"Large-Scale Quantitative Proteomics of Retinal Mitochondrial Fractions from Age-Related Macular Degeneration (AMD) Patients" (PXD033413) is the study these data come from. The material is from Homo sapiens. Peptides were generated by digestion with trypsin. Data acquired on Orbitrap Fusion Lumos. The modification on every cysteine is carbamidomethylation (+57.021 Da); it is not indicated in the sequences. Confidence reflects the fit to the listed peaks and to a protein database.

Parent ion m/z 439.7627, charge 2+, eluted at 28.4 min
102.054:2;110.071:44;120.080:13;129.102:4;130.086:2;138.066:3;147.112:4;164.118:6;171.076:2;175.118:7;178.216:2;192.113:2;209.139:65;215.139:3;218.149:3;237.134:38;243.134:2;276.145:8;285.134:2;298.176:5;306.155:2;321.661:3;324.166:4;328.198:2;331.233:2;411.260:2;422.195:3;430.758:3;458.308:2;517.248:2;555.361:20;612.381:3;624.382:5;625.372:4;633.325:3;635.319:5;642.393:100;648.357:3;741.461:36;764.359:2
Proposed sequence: HVSPLIGR - firm
Formula: C39H67N13O10
Monoisotopic mass: 877.5134 Da
Intensity explained: 80%
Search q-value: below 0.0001
Source protein: Sideroflexin-1 (SFXN1, Q9H9B4)
Species: Homo sapiens
Explained peaks: 110.071 [imm. H] | 175.118 [y1] | 209.139 [a2] | 237.134 [b2] | 298.176 [internal SPL] | 306.155 [b3-H2O] | 324.166 [b3] | 328.198 [y3-NH3] | 411.260 [internal SPLI] | 430.758 [precursor-H2O(2+)] | 458.308 [y4] | 555.361 [y5] | 624.382 [y6-H2O] | 625.372 [y6-NH3] | 642.393 [y6] | 741.461 [y7]